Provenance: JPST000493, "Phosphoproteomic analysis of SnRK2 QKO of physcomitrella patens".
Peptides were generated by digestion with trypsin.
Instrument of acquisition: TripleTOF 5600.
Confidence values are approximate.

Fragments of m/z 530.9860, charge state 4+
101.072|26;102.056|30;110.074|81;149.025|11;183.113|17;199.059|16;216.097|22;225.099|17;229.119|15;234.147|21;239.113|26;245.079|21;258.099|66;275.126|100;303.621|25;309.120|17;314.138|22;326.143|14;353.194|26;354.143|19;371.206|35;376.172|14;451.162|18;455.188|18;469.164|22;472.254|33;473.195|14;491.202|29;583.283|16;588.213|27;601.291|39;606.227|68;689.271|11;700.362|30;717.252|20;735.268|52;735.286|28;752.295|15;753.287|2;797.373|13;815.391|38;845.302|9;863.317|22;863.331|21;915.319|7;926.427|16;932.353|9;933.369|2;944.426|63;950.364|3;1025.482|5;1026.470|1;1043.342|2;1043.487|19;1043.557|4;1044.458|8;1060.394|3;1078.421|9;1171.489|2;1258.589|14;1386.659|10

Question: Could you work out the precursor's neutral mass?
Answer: 2119.915 Da, calculated as (m/z − 1.00728) × 4.

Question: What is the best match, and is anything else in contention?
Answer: HHTDDEQSQVEDVETHSK (confident)

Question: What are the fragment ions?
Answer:
* 101.072 = imm Q
* 102.056 = imm E
* 110.074 = imm H
* 216.097 = int. QS
* 225.099 = int. HS
* 229.119 = int. VE
* 234.147 = y2+
* 239.113 = int. HT
* 245.079 = int. DE
* 275.126 = b2+
* 303.621 = b5++
* 353.194 = y3-H2O+
* 354.143 = int. HTD
* 371.206 = y3+
* 376.172 = b3+
* 455.188 = int. ETHS
* 472.254 = y4+
* 473.195 = b4-H2O+
* 491.202 = b4+
* 583.283 = y5-H2O+
* 588.213 = b5-H2O+
* 601.291 = y5+
* 606.227 = b5+
* 700.362 = y6+
* 717.252 = b6-H2O+
* 735.268 = b6+
* 752.295 = b13-NH3++
* 797.373 = y7-H2O+
* 815.391 = y7+
* 845.302 = b7-H2O+
* 863.331 = b7+
* 926.427 = y8-H2O+
* 932.353 = b8-H2O+
* 944.426 = y8+
* 950.364 = b8+
* 1025.482 = y9-H2O+
* 1026.470 = y9-NH3+
* 1043.487 = y9+
* 1060.394 = b9-H2O+
* 1078.421 = b9+
* 1258.589 = y11+
* 1386.659 = y12+

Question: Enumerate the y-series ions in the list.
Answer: y2, y3, y4, y5, y6, y7, y8, y9, y11 and y12.